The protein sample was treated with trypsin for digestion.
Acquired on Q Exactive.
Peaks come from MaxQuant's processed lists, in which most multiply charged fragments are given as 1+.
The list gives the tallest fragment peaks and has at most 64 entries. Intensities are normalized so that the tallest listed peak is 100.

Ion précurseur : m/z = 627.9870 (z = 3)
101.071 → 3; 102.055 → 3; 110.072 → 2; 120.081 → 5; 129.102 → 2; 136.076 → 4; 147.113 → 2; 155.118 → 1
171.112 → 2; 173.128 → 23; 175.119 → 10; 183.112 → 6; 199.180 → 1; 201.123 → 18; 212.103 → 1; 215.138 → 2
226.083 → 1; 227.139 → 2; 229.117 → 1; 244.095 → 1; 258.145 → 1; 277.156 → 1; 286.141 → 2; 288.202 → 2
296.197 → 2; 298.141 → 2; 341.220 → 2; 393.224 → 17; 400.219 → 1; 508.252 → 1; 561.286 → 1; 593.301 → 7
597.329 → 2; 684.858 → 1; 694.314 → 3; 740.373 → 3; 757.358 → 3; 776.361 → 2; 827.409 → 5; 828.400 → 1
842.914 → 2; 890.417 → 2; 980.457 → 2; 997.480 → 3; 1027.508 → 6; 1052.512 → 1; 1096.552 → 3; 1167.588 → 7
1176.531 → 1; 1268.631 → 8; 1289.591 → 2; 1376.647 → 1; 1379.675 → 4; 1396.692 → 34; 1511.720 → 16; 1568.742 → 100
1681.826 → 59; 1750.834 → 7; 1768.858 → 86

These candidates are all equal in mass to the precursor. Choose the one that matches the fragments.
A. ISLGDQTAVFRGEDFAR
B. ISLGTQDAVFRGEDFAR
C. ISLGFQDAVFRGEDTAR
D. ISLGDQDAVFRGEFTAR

Option A: ISLGDQTAVFRGEDFAR. Number of matched b and y ions: 14 for A, 12 for B, 7 for C and 8 for D.

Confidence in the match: confident, 99%
Matched peaks: 1568.742 -> y14+, 1768.858 -> y16+, 1681.826 -> y15+, 1396.692 -> y12+, 173.128 -> a2+, 201.123 -> b2+, 393.224 -> y3+, 1511.720 -> y13+, 175.119 -> y1+, 1268.631 -> y11+, 1750.834 -> y16-H2O+, 1167.588 -> y10+, 183.112 -> b2-H2O+, 120.081 -> F immonium, 1379.675 -> y12-NH3+, 101.071 -> Q immonium, 997.480 -> y8+, 694.314 -> y6+, 102.055 -> E immonium, 1096.552 -> y9+, 776.361 -> y14-NH3++, 296.197 -> b3-H2O+, 171.112 -> internal LG, 980.457 -> y8-NH3+, 286.141 -> internal LGD, 508.252 -> y4+, 258.145 -> internal SLG, 400.219 -> internal QTAV